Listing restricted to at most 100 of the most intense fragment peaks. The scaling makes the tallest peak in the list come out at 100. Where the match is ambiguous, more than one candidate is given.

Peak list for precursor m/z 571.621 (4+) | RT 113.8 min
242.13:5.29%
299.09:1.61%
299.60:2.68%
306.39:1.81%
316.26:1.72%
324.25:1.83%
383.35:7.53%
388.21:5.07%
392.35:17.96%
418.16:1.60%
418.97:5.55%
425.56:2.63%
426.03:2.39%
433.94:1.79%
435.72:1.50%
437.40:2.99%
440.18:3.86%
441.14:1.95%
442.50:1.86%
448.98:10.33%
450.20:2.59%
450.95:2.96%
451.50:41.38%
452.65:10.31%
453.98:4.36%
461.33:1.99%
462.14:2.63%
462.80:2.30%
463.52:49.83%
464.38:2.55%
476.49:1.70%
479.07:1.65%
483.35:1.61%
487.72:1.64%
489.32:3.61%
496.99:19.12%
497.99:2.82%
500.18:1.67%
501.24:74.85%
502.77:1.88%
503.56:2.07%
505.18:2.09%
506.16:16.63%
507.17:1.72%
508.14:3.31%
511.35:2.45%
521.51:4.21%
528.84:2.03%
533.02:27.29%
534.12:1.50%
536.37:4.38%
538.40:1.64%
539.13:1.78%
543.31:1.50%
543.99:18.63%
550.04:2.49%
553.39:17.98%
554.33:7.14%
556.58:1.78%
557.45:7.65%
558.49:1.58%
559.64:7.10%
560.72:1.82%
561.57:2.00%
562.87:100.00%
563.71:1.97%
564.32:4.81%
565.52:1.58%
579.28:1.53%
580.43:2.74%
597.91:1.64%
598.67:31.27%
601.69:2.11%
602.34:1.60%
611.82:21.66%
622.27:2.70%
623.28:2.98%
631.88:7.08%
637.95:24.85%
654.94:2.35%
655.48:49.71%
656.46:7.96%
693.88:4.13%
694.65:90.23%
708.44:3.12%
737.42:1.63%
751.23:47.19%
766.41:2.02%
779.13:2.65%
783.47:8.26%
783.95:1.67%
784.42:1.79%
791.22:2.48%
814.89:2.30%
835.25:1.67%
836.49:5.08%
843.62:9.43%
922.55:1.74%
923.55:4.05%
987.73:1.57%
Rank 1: (tmtpro)-DK(tmtpro)VIPLIIQGFK(tmtpro)
Probability correct: 99%
Theoretical neutral mass: 2282.4548 Da
Share of listed intensity explained: 41%
Protein match: Selenide, water dikinase 1 (Sephs1, Q8BH69)
Order taken from the database: D1-I4, P5-L6
Fragment matches: {"a1 or y4 2+": 392.35, "y5 2+": 448.98, "y1": 451.50, "y1 isotope": 452.65, "b4 2+": 533.02, "y2": 598.67, "b6 2+": 637.95, "y3": 655.48, "y3 isotope": 656.46, "b7 2+": 694.65, "b8 2+": 751.23, "y4": 783.47, "b10 2+": 843.62}

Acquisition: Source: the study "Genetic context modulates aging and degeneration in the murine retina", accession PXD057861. The sample under study is from Mus musculus. Protein cleavage by trypsin. Run on Orbitrap Eclipse, fragmented with CID. Fragment masses are of low resolution, good to about 0.5 m/z.